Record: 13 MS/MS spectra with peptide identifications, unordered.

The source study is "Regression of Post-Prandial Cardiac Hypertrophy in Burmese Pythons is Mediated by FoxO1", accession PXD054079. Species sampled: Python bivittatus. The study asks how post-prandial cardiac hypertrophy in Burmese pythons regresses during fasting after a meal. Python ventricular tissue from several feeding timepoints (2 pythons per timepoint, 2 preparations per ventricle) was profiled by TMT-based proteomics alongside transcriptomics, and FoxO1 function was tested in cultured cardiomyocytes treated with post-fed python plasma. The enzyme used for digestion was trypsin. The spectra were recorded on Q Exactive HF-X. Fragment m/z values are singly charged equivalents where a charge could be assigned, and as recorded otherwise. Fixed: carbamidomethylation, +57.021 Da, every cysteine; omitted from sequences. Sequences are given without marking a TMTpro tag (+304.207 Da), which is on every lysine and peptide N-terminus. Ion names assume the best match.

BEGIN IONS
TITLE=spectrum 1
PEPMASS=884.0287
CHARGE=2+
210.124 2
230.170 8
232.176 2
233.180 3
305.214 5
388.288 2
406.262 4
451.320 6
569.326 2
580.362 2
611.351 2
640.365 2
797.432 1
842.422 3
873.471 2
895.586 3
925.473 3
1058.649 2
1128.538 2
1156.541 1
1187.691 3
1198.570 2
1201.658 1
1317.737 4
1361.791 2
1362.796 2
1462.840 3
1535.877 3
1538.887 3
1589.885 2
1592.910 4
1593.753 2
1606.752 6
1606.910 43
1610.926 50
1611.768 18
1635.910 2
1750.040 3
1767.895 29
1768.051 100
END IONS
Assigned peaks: y1 +K = 451.320, y2 +E = 580.362, y6 = 1361.791, b1 +T = 406.262, b3 +GK = 895.586, b4 +Y = 1058.649, b5 +E = 1187.691, cleaved tag = 305.214, y6 13C = 1362.796
Putative peptide: TGKYEEK (prob. 90%)

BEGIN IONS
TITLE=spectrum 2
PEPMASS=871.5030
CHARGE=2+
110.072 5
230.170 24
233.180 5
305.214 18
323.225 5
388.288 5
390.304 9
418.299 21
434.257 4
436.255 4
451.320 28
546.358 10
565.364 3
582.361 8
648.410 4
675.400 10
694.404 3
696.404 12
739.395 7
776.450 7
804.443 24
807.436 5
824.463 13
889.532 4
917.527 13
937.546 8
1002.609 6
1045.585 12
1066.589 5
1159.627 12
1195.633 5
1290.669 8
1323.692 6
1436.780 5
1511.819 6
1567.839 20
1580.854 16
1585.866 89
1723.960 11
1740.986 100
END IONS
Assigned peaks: y1 +K = 451.320, y2 +M = 582.361, y3 +N = 696.404, y4 +Q = 824.463, y5 +I = 937.546, y6 +E = 1066.589, y7 +E = 1195.633, y8 +Q = 1323.692, b1 +L = 418.299, b2 +Q = 546.358, b3 +E = 675.400, b4 +E = 804.443, b5 +I = 917.527, b6 +Q = 1045.585, b7 +N = 1159.627, b8 +M = 1290.669, y4-NH3 = 807.436, a1 = 390.304, a4 = 776.450, a5 = 889.532, prec = 1740.986, cleaved tag = 305.214
Putative peptide: LQEEIQNMK at M+1 (prob. 90%)

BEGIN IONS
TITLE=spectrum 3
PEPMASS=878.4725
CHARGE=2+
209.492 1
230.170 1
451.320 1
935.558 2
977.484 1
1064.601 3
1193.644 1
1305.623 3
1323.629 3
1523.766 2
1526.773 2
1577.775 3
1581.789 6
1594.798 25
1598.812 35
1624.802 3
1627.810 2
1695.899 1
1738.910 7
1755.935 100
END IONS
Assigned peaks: y1 +K = 451.320, y5 = 935.558, y6 +E = 1064.601, y7 +E = 1193.644, b5 = 977.484, b8 +AQE = 1305.623, prec = 1755.935
Putative peptide: EEEERAQEK (prob. 90%)

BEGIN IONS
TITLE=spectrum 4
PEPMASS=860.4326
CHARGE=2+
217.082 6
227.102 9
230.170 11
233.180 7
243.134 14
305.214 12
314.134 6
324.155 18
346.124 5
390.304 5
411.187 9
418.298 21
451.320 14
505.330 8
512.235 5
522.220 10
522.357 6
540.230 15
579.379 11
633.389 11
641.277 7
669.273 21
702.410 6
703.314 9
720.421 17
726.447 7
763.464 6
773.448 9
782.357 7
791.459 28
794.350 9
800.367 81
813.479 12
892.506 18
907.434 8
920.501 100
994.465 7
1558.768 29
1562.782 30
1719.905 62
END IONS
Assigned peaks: y6 = 703.314, y7 +P = 800.367, b1 +L = 418.298, b2 +S = 505.330, b3 +Q = 633.389, b4 +S = 720.421, b5 +A = 791.459, b6 +E = 920.501, y2-H2O = 243.134, y7-H2O = 782.357, b4-H2O = 702.410, b5-H2O = 773.448, a1 = 390.304, a5 = 763.464, a6 = 892.506, int. ES = 217.082, int. EP = 227.102, int. PES = 314.134, int. EPP = 324.155, int. ESE = 346.124, int. PPES = 411.187, int. PPESE = 540.230, int. PPESEE = 669.273, cleaved tag = 305.214
Putative peptide: LSQSAEPPESEEL (prob. 99%)

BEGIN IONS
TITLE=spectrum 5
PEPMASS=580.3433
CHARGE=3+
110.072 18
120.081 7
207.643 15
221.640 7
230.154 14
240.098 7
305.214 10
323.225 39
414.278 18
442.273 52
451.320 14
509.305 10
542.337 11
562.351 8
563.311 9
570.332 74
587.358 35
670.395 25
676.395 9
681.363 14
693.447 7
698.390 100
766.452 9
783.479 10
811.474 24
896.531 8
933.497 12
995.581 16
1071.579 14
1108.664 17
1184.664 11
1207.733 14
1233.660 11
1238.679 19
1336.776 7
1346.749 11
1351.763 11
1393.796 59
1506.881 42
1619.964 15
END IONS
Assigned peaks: y1 +K = 451.320, y3 +LE = 693.447, b3 +GNS = 563.311, b4 +L = 676.395, b6 +QE = 933.497, y2-H2O = 562.351, cleaved tag = 305.214
Putative peptide: GNSLQEILEK (prob. 90%)

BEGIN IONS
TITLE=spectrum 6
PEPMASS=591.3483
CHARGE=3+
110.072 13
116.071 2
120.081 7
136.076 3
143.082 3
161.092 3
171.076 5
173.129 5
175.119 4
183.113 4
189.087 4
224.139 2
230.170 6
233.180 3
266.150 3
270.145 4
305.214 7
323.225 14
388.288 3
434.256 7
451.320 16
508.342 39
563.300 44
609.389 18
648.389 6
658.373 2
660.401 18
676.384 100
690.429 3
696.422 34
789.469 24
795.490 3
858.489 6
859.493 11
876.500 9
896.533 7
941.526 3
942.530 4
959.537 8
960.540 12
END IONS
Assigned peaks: y1 +K = 451.320, y2 +G = 508.342, y3 +T = 609.389, y4 +S = 696.422, y5 +V = 795.490, y6 +T = 896.533, b1 +E = 434.256, b2 +E = 563.300, b3 +I = 676.384, b4 +I = 789.469, b5 +S = 876.500, b3-H2O = 658.373, b5-H2O = 858.489, b6-H2O = 959.537, a3 = 648.389, int. ST-CO = 161.092, int. ST-H2O = 171.076, int. ST = 189.087, cleaved tag = 305.214
Putative peptide: EEIISTVSTGK (prob. 99%)

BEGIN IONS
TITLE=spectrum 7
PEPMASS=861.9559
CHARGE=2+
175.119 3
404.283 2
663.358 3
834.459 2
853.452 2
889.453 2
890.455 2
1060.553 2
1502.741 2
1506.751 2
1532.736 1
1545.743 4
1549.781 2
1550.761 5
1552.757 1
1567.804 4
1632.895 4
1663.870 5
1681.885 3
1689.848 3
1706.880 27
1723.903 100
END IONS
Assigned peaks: y1 +R = 175.119, y5 = 663.358, y7 +PE = 889.453, b1 +V = 404.283, b4 +CNR = 834.459, b6 +PE = 1060.553
Putative peptide: VCNRPEFLNNR (prob. 90%)

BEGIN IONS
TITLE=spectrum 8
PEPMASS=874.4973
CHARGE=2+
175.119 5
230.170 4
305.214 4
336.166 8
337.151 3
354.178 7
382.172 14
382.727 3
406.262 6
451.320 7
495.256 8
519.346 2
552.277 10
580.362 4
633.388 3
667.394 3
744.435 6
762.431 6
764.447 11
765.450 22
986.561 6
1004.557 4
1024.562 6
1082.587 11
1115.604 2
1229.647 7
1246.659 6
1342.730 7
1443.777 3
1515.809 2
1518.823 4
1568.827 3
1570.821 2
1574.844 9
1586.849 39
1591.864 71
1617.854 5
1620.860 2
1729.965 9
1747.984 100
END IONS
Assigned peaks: y1 +R = 175.119, y6 = 744.435, y8 +IE = 986.561, y9 +E = 1115.604, y10 +N = 1229.647, y11 +I = 1342.730, b1 +T = 406.262, b2 +I = 519.346, b3 +N = 633.388, b4 +E = 762.431, b6 +IE = 1004.557, b8 +NQ = 1246.659, prec = 1747.984, cleaved tag = 305.214
Putative peptide: TINEIENQILTR (prob. 90%)

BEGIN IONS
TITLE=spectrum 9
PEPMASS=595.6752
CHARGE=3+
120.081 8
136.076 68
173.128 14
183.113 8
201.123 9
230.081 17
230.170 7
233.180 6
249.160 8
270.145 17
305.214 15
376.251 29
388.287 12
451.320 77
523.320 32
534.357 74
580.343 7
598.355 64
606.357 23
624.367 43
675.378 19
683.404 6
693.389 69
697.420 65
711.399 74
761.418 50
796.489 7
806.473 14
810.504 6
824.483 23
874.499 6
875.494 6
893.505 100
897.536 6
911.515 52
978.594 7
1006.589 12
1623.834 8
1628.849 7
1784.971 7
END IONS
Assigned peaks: y1 +K = 451.320, y2 +M(+15.99) = 598.355, y3 +Y = 761.418, y4 +L = 874.499, b1 +A = 376.251, b2 +F = 523.320, b3 +T = 624.367, b4 +S = 711.399, b5 +L = 824.483, b6 +S = 911.515, y2-CH4SO = 534.357, y2-H2O = 580.343, y3-CH4SO = 697.420, y4-CH4SO = 810.504, y5-CH4SO = 897.536, b3-H2O = 606.357, b4-H2O = 693.389, b5-H2O = 806.473, b6-H2O = 893.505, b7-H2O = 1006.589, a4 = 683.404, a5 = 796.489, int. SL-CO = 173.128, int. SL-H2O = 183.113, int. SL = 201.123, imm(F) = 120.081, imm(Y) = 136.076, cleaved tag = 305.214
Putative peptide: AFTSLSLYM(+15.99)K (prob. 99%)

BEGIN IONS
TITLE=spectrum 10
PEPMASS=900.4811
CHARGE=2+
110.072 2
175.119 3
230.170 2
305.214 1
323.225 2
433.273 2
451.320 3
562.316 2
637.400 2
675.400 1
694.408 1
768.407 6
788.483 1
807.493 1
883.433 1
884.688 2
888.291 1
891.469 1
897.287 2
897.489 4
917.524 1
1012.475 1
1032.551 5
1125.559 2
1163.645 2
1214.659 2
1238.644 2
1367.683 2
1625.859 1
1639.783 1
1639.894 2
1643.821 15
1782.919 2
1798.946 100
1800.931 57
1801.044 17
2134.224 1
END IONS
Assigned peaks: y1 +R = 175.119, y6 = 768.407, y7 +D = 883.433, y8 +E = 1012.475, y9 +I = 1125.559, y10 +I = 1238.644, y11 +E = 1367.683, b1 +Q = 433.273, b2 +E = 562.316, b3 +I = 675.400, b4 +I = 788.483, b5 +E = 917.524, b6 +D = 1032.551, b8-H2O = 1214.659, prec-H2O^2 = 891.469, cleaved tag = 305.214
Putative peptide: QEIIEDLSYMVR (prob. 90%)

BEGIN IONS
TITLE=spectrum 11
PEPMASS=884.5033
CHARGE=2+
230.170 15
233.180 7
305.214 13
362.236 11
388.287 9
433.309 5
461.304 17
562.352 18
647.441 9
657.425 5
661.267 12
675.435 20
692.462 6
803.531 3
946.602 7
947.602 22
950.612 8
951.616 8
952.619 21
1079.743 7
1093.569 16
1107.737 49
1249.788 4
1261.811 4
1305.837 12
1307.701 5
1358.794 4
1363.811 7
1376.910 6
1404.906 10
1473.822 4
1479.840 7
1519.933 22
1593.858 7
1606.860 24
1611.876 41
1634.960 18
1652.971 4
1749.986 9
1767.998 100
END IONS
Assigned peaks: y6 = 661.267, y7 +K = 1093.569, y9 +TI = 1307.701, b1 +G = 362.236, b2 +V = 461.304, b3 +T = 562.352, b4 +I = 675.435, b5 +K = 1107.737, b7 +PT = 1305.837, b8 +V = 1404.906, b9 +D = 1519.933, b10 +D = 1634.960, b4-H2O = 657.425, a2 = 433.309, a4 = 647.441, a5 = 1079.743, a8 = 1376.910, prec = 1767.998, cleaved tag = 305.214
Putative peptide: GVTIKPTVDDD (prob. 99%)

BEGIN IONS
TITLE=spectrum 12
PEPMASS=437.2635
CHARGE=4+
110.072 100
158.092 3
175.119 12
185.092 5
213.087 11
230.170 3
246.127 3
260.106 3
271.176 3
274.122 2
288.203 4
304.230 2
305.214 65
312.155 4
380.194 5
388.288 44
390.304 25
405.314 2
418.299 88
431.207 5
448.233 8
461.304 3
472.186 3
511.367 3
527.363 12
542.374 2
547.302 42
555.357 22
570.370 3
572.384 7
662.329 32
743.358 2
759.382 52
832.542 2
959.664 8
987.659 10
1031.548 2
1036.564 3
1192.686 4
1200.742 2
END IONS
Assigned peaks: y1 +R = 175.119, y2 +L = 288.203, y3 +C = 448.233, y4 +V = 547.302, y5 +D = 662.329, y6 +P = 759.382, y6^2 = 380.194, b1 +I = 418.299, b2 +H = 555.357, b3 +K = 987.659, y1-NH3 = 158.092, y2-NH3 = 271.176, y3-NH3 = 431.207, a1 = 390.304, a2 = 527.363, a3 = 959.664, int. PD-CO = 185.092, int. PD = 213.087, int. CL-CO = 246.127, int. VC = 260.106, int. CL = 274.122, int. PDV = 312.155, int. PDVC = 472.186, int. HK-CO = 542.374, int. HK = 570.370, imm(H) = 110.072, cleaved tag = 305.214
Putative peptide: IHKPDVCLR (prob. 99%)

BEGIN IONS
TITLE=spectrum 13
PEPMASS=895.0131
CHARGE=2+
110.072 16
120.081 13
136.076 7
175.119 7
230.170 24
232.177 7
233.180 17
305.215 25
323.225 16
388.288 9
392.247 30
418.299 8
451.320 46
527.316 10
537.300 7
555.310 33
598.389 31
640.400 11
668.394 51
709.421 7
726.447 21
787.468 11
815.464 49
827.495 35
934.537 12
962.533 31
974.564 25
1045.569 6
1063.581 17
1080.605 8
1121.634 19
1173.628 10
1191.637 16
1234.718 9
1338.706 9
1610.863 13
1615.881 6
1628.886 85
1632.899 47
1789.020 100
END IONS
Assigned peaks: y1 +K = 451.320, y2 +F = 598.389, y3 +Q = 726.447, y4 +T = 827.495, y5 +F = 974.564, y6 +F = 1121.634, y7 +L = 1234.718, b1 +S = 392.247, b2 +Y = 555.310, b3 +L = 668.394, b4 +F = 815.464, b5 +F = 962.533, b6 +T = 1063.581, b7 +Q = 1191.637, b8 +F = 1338.706, y3-NH3 = 709.421, b2-H2O = 537.300, b6-H2O = 1045.569, b7-H2O = 1173.628, a2 = 527.316, a3 = 640.400, a4 = 787.468, a5 = 934.537, prec = 1789.020, imm(F) = 120.081, imm(Y) = 136.076, cleaved tag = 305.215
Putative peptide: SYLFFTQFK (prob. 99%)